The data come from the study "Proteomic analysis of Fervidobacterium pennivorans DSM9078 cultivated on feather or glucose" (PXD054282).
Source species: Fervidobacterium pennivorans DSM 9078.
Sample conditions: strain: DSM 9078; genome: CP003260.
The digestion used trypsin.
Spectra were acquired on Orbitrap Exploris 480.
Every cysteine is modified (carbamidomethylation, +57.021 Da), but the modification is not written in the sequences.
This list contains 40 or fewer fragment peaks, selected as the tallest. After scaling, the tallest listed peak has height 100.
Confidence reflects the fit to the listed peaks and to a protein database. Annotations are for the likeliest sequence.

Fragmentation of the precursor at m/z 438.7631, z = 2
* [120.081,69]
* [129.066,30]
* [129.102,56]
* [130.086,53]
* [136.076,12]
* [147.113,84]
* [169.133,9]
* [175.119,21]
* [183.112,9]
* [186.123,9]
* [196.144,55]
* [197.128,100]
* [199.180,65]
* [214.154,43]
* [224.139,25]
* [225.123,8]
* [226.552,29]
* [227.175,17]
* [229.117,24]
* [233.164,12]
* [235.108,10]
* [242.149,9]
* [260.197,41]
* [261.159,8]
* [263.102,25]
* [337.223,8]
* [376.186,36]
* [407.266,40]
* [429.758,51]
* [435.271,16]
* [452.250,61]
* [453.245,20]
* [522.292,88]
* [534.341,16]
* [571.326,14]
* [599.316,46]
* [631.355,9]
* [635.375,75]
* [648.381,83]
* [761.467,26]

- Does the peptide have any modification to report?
  No, nothing to report.

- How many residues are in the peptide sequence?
  Peptide length = 7 residues.

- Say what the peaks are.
  y_1 147.11
y_2 260.20
y_3 407.27
y_4 522.29
y_5 635.38
b_2 242.15
y_1-H2O 129.10
y_1-NH3 130.09
b_2-H2O 224.14
b_2-NH3 225.12
b_3-H2O 337.22
b_4-H2O 452.25
b_5-H2O 599.32
a_2 214.15
parent-H2O 2+ 429.76
int. II-CO 199.18
int. II 227.18
int. ID 229.12
int. FL-CO 233.16
int. DF-CO 235.11
int. FL 261.16
int. DF 263.10
int. IDF 376.19
F immonium 120.08

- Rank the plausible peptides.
  QIIDFLK (near certain, 99%)

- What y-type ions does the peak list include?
  y1, y2, y3, y4 and y5.

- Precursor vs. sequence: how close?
  The deviation from the calculated m/z of 438.7631 is 0.0 ppm.

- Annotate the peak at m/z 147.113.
  The signal at m/z 147.113 corresponds to y_1, namely the last residue (K), charge 1+.